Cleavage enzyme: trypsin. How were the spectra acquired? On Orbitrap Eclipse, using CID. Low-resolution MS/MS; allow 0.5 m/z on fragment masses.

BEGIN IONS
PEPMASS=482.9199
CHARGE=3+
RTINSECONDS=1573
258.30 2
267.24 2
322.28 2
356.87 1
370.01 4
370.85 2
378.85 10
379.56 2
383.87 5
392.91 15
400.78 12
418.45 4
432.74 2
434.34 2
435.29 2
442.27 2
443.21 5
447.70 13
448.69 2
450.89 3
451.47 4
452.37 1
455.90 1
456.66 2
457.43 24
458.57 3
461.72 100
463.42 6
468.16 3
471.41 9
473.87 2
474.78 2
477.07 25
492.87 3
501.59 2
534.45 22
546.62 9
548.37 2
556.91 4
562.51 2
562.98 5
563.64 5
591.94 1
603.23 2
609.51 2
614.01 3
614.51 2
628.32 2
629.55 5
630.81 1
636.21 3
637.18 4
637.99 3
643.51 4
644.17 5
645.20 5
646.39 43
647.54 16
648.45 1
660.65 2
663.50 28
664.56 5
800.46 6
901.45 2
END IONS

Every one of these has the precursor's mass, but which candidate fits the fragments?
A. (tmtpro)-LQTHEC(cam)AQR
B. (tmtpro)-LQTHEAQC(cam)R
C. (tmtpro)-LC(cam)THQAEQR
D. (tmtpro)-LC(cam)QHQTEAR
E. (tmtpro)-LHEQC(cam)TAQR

It is B, (tmtpro)-LQTHEAQC(cam)R. Matched b and y ions stand at 13 for A, 16 for B, 3 for C, 4 for D and 3 for E.

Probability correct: 99%
Peak labels:
646.39 y5-NH3+
663.50 y5+
477.07 prec-H2O+++
457.43 b5++
534.45 y4+
392.91 b4++
400.78 y6++
546.62 b2+
800.46 y6+
463.42 y3+
664.56 y5+ isotope
629.55 b3-H2O+
556.91 b7++
451.47 y7++
418.45 b1+
637.18 b8++
492.87 b6++